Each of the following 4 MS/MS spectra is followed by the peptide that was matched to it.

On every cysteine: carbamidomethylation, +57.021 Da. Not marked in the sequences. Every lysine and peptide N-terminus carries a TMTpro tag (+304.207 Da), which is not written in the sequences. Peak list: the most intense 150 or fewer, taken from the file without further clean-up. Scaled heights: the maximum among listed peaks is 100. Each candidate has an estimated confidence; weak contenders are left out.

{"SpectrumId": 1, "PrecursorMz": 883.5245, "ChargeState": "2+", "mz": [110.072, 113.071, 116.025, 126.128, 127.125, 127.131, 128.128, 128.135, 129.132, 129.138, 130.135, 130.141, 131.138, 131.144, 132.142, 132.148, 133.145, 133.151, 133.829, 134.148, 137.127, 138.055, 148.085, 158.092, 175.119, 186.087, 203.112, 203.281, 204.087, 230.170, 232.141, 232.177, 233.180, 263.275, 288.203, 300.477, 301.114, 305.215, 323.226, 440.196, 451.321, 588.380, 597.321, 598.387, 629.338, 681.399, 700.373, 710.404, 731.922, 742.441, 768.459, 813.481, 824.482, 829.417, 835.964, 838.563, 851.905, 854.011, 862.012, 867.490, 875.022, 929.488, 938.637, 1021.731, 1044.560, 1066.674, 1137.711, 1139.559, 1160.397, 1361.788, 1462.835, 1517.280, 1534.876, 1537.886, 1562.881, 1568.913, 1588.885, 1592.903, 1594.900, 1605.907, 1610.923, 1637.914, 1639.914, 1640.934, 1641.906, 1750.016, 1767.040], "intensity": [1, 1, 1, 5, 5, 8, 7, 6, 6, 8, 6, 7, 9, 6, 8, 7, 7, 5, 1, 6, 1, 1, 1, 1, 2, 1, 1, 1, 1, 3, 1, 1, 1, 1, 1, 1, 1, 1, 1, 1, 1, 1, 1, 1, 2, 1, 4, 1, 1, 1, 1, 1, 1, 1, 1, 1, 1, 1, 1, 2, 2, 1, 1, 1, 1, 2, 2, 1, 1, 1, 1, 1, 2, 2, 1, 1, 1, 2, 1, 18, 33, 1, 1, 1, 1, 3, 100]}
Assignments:
* 175.119 = y1
* 232.141 = y2
* 629.338 = y6
* 700.373 = y7
* 829.417 = y8
* 838.563 = b2
* 1066.674 = b4
* 1137.711 = b5
* 158.092 = y1-17
* 305.215 = whole tag
* 126.128 = reporter ion
* 127.125 = reporter ion
* 127.131 = reporter ion
* 128.128 = reporter ion
* 128.135 = reporter ion
* 129.132 = reporter ion
* 129.138 = reporter ion
* 130.135 = reporter ion
* 130.141 = reporter ion
* 131.138 = reporter ion
* 131.144 = reporter ion
* 132.142 = reporter ion
* 132.148 = reporter ion
* 133.145 = reporter ion
* 133.151 = reporter ion
* 134.148 = reporter ion
Sequence: TKVEAPATQGR
Certainty: strong

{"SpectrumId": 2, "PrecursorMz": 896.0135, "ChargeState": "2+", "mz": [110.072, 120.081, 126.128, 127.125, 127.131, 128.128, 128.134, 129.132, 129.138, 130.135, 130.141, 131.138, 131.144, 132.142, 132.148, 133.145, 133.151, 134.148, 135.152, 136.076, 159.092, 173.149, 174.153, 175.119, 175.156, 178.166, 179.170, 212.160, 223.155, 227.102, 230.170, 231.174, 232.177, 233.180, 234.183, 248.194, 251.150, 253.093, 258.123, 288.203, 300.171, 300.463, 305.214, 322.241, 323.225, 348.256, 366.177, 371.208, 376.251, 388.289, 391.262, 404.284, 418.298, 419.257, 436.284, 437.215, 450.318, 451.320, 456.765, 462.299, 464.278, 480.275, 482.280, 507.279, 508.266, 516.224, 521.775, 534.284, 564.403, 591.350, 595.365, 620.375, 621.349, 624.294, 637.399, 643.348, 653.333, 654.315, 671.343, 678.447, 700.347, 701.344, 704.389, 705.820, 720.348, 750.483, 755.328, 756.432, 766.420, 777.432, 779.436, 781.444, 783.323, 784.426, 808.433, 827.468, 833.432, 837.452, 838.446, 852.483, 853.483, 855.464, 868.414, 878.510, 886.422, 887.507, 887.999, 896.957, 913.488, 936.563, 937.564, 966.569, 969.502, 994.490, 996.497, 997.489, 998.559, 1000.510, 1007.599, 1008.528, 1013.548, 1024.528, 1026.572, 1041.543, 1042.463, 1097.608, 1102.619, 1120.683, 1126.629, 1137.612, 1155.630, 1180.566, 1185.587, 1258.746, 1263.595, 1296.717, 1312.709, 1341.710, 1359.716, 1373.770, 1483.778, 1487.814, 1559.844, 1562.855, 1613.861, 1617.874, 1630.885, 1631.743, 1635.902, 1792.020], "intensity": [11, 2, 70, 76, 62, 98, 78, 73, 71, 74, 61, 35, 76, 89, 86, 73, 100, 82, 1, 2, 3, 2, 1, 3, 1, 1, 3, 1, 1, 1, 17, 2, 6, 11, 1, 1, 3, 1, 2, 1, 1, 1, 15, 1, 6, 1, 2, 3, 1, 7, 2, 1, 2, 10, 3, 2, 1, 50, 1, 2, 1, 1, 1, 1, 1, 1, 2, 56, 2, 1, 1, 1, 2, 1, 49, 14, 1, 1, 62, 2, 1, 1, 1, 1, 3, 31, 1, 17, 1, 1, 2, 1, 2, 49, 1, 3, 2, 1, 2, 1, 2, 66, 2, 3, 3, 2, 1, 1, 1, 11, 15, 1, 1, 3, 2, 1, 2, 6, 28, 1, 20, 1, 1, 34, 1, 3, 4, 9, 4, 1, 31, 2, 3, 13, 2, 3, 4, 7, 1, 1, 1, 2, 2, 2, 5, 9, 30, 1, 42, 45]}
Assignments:
* 451.320 = y1
* 637.399 = y2
* 750.483 = y3
* 936.563 = y4
* 1007.599 = y5
* 1120.683 = y6
* 419.257 = b1
* 534.284 = b2
* 671.343 = b3
* 784.426 = b4
* 855.464 = b5
* 1041.543 = b6
* 620.375 = y2-17
* 653.333 = b3-18
* 654.315 = b3-17
* 766.420 = b4-18
* 837.452 = b5-18
* 391.262 = a1
* 643.348 = a3
* 756.432 = a4
* 827.468 = a5
* 1013.548 = a6
* 887.507 = precursor-17^2+
* 223.155 = int(HL-28)
* 251.150 = int(HL)
* 253.093 = int(DH)
* 258.123 = int(AW)
* 300.171 = int(WL)
* 366.177 = int(DHL)
* 371.208 = int(LAW)
* 437.215 = int(DHLA)
* 508.266 = int(HLAW)
* 110.072 = H immonium
* 159.092 = W immonium
* 305.214 = whole tag
* 126.128 = reporter ion
* 127.125 = reporter ion
* 127.131 = reporter ion
* 128.128 = reporter ion
* 128.134 = reporter ion
* 129.132 = reporter ion
* 129.138 = reporter ion
* 130.135 = reporter ion
* 130.141 = reporter ion
* 131.138 = reporter ion
* 131.144 = reporter ion
* 132.142 = reporter ion
* 132.148 = reporter ion
* 133.145 = reporter ion
* 133.151 = reporter ion
* 134.148 = reporter ion
* 135.152 = reporter ion
Sequence: NDHLAWLWK
Certainty: very strong

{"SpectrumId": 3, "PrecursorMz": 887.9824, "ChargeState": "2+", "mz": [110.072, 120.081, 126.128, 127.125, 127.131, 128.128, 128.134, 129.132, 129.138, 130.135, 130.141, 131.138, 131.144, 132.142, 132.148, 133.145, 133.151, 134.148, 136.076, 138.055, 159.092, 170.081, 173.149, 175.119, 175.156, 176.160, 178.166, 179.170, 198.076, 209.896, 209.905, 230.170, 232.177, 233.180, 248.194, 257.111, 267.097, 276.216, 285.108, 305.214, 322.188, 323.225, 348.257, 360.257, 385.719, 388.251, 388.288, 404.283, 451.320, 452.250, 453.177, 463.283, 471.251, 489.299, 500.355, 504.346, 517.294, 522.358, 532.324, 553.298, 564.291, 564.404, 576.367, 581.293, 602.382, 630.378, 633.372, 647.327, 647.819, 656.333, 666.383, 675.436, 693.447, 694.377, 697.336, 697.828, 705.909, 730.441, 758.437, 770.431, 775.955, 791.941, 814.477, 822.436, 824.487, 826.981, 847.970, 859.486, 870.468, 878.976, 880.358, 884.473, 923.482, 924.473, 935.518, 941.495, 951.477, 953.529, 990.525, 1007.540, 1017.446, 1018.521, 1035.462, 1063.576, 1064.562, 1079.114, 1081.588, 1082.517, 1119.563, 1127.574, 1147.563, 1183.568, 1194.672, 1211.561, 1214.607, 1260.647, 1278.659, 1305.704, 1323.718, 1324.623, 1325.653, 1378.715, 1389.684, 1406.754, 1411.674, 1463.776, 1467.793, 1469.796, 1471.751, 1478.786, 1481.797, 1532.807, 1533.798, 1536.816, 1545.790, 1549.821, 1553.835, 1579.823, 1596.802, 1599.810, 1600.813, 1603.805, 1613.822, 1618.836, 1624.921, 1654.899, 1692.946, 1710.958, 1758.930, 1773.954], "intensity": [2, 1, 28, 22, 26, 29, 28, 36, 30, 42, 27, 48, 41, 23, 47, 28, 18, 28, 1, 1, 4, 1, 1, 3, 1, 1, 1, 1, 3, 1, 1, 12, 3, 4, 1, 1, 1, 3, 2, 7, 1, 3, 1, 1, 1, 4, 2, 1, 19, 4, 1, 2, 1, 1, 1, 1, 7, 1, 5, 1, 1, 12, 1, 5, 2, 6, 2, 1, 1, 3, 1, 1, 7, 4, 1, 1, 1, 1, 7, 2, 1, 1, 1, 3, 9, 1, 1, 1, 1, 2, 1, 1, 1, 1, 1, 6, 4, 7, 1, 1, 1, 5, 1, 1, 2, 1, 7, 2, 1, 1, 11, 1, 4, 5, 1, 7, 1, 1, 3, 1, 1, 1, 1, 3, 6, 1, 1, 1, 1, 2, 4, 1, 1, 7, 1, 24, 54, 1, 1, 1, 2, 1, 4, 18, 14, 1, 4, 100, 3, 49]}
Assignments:
* 451.320 = y1
* 564.404 = y2
* 693.447 = y3
* 1323.718 = y9
* 452.250 = b1
* 1082.517 = b7
* 1211.561 = b8
* 675.436 = y3-18
* 1305.704 = y9-18
* 1018.521 = b7-64
* 1147.563 = b8-64
* 1260.647 = b9-64
* 1183.568 = a8
* 878.976 = precursor-18^2+
* 305.214 = whole tag
* 126.128 = reporter ion
* 127.125 = reporter ion
* 127.131 = reporter ion
* 128.128 = reporter ion
* 128.134 = reporter ion
* 129.132 = reporter ion
* 129.138 = reporter ion
* 130.135 = reporter ion
* 130.141 = reporter ion
* 131.138 = reporter ion
* 131.144 = reporter ion
* 132.142 = reporter ion
* 132.148 = reporter ion
* 133.145 = reporter ion
* 133.151 = reporter ion
* 134.148 = reporter ion
Sequence: M(+15.99)MGLAEEEIK
Certainty: strong

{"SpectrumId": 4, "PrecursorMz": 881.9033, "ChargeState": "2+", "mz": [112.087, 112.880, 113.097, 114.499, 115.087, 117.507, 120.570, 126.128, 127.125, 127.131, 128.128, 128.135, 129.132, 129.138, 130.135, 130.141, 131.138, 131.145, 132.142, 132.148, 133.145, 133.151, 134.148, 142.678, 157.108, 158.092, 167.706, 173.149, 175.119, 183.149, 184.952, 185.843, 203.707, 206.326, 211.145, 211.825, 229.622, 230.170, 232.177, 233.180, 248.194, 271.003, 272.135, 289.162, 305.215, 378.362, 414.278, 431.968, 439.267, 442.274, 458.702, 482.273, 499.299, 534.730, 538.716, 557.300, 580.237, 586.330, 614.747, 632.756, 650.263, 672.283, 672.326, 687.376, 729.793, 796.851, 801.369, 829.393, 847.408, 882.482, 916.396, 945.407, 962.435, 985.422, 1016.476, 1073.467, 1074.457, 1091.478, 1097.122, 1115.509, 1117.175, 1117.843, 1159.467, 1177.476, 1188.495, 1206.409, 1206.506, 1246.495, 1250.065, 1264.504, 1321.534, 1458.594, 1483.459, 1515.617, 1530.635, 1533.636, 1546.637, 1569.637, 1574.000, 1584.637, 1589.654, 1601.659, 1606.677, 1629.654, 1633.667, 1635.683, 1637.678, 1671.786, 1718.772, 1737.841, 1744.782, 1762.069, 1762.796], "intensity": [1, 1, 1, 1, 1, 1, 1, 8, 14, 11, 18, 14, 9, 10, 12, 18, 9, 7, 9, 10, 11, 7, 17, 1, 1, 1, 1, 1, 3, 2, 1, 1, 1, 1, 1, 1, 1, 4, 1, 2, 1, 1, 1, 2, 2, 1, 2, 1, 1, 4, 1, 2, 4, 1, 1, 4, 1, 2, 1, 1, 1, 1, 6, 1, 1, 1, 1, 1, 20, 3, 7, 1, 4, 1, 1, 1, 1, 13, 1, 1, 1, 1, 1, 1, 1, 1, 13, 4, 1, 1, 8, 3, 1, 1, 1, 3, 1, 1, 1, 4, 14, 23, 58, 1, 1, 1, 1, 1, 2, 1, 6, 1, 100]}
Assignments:
* 175.119 = y1
* 289.162 = y3
* 499.299 = y5
* 586.330 = y6
* 687.376 = y7
* 847.408 = y8
* 962.435 = y9
* 1091.478 = y10
* 1206.506 = y11
* 1321.534 = y12
* 442.274 = b1
* 557.300 = b2
* 672.326 = b3
* 801.369 = b4
* 916.396 = b5
* 538.716 = b6^2+
* 1177.476 = b7
* 1264.504 = b8
* 632.756 = b8^2+
* 157.108 = y1-18
* 158.092 = y1-17
* 272.135 = y3-17
* 482.273 = y5-17
* 829.393 = y8-18
* 945.407 = y9-17
* 1073.467 = y10-18
* 1074.457 = y10-17
* 1188.495 = y11-18
* 1159.467 = b7-18
* 580.237 = b7-18^2+
* 1246.495 = b8-18
* 672.283 = b9-18^2+
* 414.278 = a1
* 1762.796 = precursor
* 112.087 = R-17 immonium
* 305.215 = whole tag
* 126.128 = reporter ion
* 127.125 = reporter ion
* 127.131 = reporter ion
* 128.128 = reporter ion
* 128.135 = reporter ion
* 129.132 = reporter ion
* 129.138 = reporter ion
* 130.135 = reporter ion
* 130.141 = reporter ion
* 131.138 = reporter ion
* 131.145 = reporter ion
* 132.142 = reporter ion
* 132.148 = reporter ion
* 133.145 = reporter ion
* 133.151 = reporter ion
* 134.148 = reporter ion
Sequence: HDDEDCTSPIGGR
Certainty: very strong

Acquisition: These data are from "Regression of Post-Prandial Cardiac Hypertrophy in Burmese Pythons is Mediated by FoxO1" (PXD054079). The sample under study is from Python bivittatus. Protease for the digest: trypsin. MS used: Q Exactive HF-X. These are deconvoluted peaks, so an ion of higher charge, the precursor included, can appear at its 1+ m/z.